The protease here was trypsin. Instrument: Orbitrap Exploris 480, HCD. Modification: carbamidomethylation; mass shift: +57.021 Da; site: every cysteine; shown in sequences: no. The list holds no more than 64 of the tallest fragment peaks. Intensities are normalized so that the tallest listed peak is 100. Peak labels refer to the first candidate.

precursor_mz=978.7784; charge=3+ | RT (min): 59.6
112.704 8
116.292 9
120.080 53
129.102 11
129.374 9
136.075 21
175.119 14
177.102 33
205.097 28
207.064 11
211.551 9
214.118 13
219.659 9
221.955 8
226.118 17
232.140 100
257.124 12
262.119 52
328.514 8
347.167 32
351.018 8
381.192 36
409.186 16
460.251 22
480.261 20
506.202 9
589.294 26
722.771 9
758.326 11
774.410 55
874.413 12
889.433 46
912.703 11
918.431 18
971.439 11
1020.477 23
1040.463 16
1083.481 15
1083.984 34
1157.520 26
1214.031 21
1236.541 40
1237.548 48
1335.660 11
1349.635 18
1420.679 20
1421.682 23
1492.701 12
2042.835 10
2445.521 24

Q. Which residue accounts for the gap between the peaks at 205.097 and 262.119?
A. The gap comes to 57.022. The residue that fits is glycine (G), residue mass 57.021.

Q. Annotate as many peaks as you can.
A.
175.119  y(1)
232.140  y(2)
347.167  y(3)
460.251  y(4)
589.294  y(5)
774.410  y(7)
889.433  y(8)
1020.477  y(9)
1236.541  y(11)
1349.635  y(12)
1420.679  y(13)
874.413  y(17)²⁺
1083.481  y(21)²⁺
1214.031  y(23)²⁺
205.097  b(2)
262.119  b(3)
409.186  b(4)
177.102  a(2)
381.192  a(4)
214.118  int(VN)
257.124  int(AAN)
120.080  imm F
1083.984  y(21)²⁺ M+1
1237.548  y(11) M+1
1421.682  y(13) M+1

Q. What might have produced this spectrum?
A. GFGFVNFSDESAANAAISEMDGKELN(deam)GR
Est. probability: 0.99

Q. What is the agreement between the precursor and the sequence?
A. Theoretical m/z 978.7785; mass error -0.1 ppm.

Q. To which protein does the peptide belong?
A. BnaCnng24070D protein (BnaCnng24070D, A0A078IPS0, Brassica napus), residues 78 to 105; it is shared, with other genes numbering 1.

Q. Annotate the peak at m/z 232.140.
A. m/z 232.140 is due to y(2), that is, the last 2 residues (GR), charge 1+.

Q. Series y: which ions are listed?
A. y1, y2, y3, y4, y5, y7, y8, y9, y11, y12, y13, y17, y21 and y23.